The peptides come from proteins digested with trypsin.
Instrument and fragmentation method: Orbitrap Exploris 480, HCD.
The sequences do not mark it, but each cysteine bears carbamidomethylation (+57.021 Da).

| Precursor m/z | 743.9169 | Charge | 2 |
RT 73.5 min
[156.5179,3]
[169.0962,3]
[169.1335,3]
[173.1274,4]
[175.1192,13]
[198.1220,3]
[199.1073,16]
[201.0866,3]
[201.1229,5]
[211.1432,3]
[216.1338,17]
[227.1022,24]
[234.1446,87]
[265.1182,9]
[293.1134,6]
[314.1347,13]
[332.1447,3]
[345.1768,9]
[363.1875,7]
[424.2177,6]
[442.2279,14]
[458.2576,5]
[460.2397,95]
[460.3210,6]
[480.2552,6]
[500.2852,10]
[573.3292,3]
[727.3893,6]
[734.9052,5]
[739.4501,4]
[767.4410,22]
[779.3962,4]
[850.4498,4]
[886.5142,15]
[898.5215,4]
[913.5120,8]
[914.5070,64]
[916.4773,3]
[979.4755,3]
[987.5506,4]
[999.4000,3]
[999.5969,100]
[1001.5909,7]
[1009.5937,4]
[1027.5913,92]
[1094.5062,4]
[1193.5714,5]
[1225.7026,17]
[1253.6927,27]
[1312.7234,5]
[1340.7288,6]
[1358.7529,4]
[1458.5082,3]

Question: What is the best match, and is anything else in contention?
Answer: {"ETLRPAVFIPESK": "almost certain, 99%"}

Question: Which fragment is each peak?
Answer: 234.1446 is y2+ | 363.1875 is y3+ | 460.2397 is y4+ | 573.3292 is y5+ | 987.5506 is y9+ | 500.2852 is b4+ | 767.4410 is b7+ | 914.5070 is b8+ | 1027.5913 is b9+ | 1253.6927 is b11+ | 1340.7288 is b12+ | 216.1338 is y2-H2O+ | 345.1768 is y3-H2O+ | 442.2279 is y4-H2O+ | 1009.5937 is b9-H2O+ | 739.4501 is a7+ | 886.5142 is a8+ | 999.5969 is a9+ | 1312.7234 is a12+ | 734.9052 is parent-H2O++ | 169.0962 is int PA | 199.1073 is int PE-CO | 211.1432 is int IP | 227.1022 is int PE | 314.1347 is int PES

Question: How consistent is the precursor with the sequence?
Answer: The expected m/z is 743.9168, making the error +0.1 ppm.

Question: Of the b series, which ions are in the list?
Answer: b4, b7, b8, b9, b11 and b12.

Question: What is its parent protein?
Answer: Magnesium and cobalt efflux protein CorC (corC, Q1LR90), residues 138 to 150.